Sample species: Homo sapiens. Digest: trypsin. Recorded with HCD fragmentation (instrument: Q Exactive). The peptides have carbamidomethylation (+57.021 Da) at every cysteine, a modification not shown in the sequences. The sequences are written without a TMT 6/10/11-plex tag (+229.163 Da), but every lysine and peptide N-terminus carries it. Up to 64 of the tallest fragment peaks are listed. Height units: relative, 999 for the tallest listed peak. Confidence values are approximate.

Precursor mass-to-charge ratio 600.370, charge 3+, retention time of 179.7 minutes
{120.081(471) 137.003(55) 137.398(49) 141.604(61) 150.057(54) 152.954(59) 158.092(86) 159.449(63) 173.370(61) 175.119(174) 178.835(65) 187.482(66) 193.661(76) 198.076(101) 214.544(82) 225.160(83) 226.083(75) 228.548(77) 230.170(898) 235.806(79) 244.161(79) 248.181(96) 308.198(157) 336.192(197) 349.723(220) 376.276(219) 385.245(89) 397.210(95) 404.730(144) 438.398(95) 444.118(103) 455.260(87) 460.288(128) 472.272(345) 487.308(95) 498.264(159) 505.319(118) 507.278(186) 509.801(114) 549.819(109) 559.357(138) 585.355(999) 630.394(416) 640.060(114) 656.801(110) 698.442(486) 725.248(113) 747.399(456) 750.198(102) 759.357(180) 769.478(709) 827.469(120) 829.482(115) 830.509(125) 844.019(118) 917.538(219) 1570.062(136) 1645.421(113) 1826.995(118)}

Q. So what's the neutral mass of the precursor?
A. The expression (m/z − 1.00728) × 3 evaluates to 1798.088 Da.

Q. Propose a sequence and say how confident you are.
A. GNALLALSSLAVVVSR, 99%

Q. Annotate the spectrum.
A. 585.355 -> b4, 230.170 -> whole tag, 769.478 -> b6, 698.442 -> b5, 630.394 -> y6, 472.272 -> b3, 917.538 -> y9, 175.119 -> y1, 559.357 -> y5, 460.288 -> y4, 830.509 -> y8, 385.245 -> internal LALS, 158.092 -> y1-NH3

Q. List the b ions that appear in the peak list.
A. b3, b4, b5 and b6.